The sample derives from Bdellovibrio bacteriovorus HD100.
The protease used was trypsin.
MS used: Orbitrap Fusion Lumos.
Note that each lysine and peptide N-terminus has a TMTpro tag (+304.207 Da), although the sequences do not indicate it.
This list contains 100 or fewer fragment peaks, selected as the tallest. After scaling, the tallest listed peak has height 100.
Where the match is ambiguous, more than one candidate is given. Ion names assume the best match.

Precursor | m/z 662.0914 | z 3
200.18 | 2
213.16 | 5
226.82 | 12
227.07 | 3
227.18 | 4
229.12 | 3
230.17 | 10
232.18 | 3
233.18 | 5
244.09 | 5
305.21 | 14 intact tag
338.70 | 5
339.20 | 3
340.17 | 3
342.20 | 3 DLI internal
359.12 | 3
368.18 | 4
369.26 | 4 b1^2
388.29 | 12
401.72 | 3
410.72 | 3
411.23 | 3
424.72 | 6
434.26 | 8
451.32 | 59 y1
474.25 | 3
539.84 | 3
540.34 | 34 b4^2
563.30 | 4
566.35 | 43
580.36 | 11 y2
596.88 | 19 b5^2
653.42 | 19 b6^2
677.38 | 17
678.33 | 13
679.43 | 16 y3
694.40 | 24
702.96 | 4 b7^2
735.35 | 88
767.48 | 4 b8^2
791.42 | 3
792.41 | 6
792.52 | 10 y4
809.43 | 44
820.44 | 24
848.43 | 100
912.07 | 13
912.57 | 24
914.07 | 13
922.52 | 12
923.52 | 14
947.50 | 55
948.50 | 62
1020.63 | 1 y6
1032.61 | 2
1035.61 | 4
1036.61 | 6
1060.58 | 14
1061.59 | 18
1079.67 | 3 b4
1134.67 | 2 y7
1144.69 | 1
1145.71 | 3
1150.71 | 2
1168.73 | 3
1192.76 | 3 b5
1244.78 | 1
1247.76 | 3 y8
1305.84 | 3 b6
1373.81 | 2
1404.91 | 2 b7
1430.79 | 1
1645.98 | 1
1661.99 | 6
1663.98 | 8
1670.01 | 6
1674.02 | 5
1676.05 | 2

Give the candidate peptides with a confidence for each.
KLNDLIVEK
Estimated probability: 0.99
Likely also present: EEDGIVLIDQDK [z=3] - 563.30 (b2), 566.35 (y2), 678.33 (b3), 694.40 (y3), 735.35 (b4), 809.43 (y4), 848.43 (b5), 922.52 (y5), 947.50 (b6), 1060.58 (b7)